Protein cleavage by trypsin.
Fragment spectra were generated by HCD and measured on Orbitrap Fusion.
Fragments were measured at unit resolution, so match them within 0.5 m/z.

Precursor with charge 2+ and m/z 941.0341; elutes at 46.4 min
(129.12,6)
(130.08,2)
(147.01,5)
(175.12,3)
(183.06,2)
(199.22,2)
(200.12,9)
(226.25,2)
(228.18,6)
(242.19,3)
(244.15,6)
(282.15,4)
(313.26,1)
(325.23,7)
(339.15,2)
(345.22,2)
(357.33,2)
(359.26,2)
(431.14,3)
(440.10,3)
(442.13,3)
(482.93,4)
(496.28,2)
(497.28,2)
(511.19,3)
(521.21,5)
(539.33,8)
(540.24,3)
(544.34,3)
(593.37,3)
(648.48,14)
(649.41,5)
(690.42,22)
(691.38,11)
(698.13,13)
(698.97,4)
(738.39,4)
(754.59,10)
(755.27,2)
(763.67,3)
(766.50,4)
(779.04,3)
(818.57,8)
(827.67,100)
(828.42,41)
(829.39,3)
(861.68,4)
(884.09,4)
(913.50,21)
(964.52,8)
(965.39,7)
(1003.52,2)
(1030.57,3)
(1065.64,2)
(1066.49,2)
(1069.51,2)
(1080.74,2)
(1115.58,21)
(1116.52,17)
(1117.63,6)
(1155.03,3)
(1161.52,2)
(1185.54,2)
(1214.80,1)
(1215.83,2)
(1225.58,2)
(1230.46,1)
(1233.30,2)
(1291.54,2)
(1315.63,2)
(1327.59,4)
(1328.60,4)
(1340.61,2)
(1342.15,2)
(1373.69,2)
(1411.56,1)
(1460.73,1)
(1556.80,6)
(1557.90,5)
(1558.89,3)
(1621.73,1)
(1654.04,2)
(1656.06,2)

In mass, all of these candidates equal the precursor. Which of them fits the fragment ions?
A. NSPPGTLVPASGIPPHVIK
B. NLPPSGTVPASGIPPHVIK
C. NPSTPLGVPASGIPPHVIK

Answer: B
Tally of matched b and y ions: 11 for A, 17 for B and 11 for C.

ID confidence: confident, 99%
Annotated peaks:
147.01: y1
359.26: y3
496.28: y4
593.37: y5
690.42: y6
1115.58: y11
1556.80: y16
779.04: y16^2+
827.67: y17^2+
884.09: y18^2+
228.18: b2
325.23: b3
766.50: b8
129.12: y1-18
242.19: y2-18
1003.52: b11-18
200.12: a2
738.39: a8
691.38: y6 13C
1116.52: y11 13C
1557.90: y16 13C